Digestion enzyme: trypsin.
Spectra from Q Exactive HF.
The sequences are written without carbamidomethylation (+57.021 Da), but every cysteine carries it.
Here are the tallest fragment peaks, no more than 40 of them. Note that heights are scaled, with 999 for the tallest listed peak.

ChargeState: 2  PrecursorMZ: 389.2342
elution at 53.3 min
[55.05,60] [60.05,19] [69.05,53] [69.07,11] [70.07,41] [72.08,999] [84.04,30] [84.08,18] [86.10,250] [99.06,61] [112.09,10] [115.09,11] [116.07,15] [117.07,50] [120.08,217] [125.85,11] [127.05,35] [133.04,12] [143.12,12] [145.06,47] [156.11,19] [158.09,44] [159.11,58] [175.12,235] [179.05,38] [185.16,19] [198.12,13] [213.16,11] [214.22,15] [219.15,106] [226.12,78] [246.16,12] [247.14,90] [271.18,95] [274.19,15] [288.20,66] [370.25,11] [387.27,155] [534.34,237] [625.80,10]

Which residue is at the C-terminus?
That is arginine (R).

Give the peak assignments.
y1 +R: 175.12
y2 +I: 288.20
y3 +V: 387.27
y4 +F: 534.34
b2 +GS: 145.06
y1-NH3: 158.09
y2-NH3: 271.18
y3-NH3: 370.25
b2-H2O: 127.05
b3-H2O: 226.12
a2: 117.07
internal VI-CO: 185.16
internal VI: 213.16
internal VF-CO: 219.15
internal VF: 247.14
imm. S: 60.05
imm. V: 72.08
imm. L/I: 86.10
imm. R-NH3: 112.09
imm. F: 120.08

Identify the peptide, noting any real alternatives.
  GSVFVIR (confidence 99%)